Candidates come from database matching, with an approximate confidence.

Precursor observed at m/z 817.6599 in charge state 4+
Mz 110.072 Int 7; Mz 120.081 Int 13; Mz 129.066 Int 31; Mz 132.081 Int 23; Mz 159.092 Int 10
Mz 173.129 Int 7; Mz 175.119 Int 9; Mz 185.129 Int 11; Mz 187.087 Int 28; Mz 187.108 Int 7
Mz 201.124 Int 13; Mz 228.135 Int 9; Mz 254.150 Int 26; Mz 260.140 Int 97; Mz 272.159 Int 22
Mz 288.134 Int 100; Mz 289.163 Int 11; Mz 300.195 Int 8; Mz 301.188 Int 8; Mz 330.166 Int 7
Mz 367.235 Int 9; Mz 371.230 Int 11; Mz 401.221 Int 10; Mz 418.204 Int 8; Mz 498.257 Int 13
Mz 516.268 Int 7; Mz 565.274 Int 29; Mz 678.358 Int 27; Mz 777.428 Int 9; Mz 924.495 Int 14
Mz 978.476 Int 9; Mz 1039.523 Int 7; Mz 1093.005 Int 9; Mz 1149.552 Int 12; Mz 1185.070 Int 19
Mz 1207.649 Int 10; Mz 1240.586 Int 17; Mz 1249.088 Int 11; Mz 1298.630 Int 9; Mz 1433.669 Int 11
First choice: TWIASLVQALNDKEQHGSSYDFVIFENR
Match confidence: 99%
Other candidates: none close
Modifications: none | Theoretical neutral mass: 3266.5996 Da | Mass error: +3.3 ppm | Intensity explained: 78% | Backbone bonds with an ion: 17 of 27 | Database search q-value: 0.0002
Annotated peaks:
110.072 imm(H)
120.081 imm(F)
159.092 imm(W)
173.129 internal SL-28
175.119 y1
185.129 internal IA
201.124 internal SL
228.135 internal VQ
254.150 internal IAS-18
260.140 a2
272.159 internal IAS
288.134 b2
289.163 y2
371.230 internal ASLV
401.221 b3
418.204 y3
565.274 y4
678.358 y5
777.428 y6
924.495 y7
978.476 y16^2
1039.523 y8
1093.005 y18^2
1149.552 y19^2
1185.070 y20^2
1240.586 y21-17^2
1249.088 y21^2
1298.630 y22^2
1433.669 y12

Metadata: Digestion protease: trypsin. The instrument was Q Exactive.